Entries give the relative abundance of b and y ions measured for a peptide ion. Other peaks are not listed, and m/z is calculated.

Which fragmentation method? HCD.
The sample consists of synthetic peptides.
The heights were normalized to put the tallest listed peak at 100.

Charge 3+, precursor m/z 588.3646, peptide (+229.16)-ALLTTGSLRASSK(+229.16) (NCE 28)
301.207 57 b1+
376.276 57 y1+
389.243 9 y5++
414.291 48 b2+
445.785 9 y6++
463.308 43 y2+
489.301 9 y7++
517.811 4 y8++
527.375 43 b3+
550.340 70 y3+
568.335 13 y9++
571.858 57 b9++
618.859 39 y10++
621.377 100 y4+
628.423 30 b4+
675.401 65 y11++
694.409 13 b12++
729.471 17 b5+
731.943 83 y12++
786.492 22 b6+
873.524 57 b7+
986.608 4 b8+
1135.663 4 y9+

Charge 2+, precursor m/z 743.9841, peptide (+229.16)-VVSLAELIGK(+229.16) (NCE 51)
329.239 100 b1+
376.276 11 y1+
428.307 49 b2+
433.297 30 y2+
515.339 59 b3+
546.381 10 y3+
628.423 25 b4+
659.465 3 y4+
699.460 24 b5+
788.508 2 y5+
828.503 16 b6+
859.545 1 y6+

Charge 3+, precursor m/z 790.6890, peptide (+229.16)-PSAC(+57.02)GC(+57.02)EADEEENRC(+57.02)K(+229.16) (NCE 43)
346.707 12 y3++
376.276 62 y1+
403.729 64 y4++
414.255 78 b2+
468.250 34 y5++
485.292 62 b3+
532.771 43 y6++
536.306 90 y2+
597.293 100 y7++
645.323 56 b4+
654.806 11 y8++
690.325 30 y9++
692.407 6 y3+
702.344 52 b5+
806.450 26 y4+
834.861 8 y11++
862.375 38 b6+
863.372 21 y12++
935.493 16 y5+
943.387 11 y13++
978.906 9 y14++
991.417 30 b7+
1022.422 21 y15++
1062.455 18 b8+
1064.536 13 y6+
1177.482 47 b9+
1193.578 23 y7+
1306.524 11 b10+
1308.605 9 y8+

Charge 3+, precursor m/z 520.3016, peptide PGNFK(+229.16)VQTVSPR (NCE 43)
155.081 94 b2+
175.119 47 y1+
269.124 100 b3+
272.172 47 y2+
359.204 36 y3+
387.229 34 b5++
416.193 9 b4+
436.763 8 b6++
458.272 41 y4+
500.793 2 b7++
559.320 91 y5+
572.356 35 y8++
645.890 20 y9++
687.378 77 y6+
702.912 17 y10++
731.422 44 y11++
773.451 7 b5+
786.447 43 y7+
872.519 2 b6+

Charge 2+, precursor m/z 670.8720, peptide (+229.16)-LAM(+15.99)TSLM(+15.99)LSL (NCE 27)
132.102 4 y1+
219.134 41 y2+
332.218 22 y3+
343.254 7 b1+
479.253 11 y4+
561.327 7 b3+
749.406 39 b5+
862.491 100 b6+
1009.526 98 b7+
1122.610 20 b8+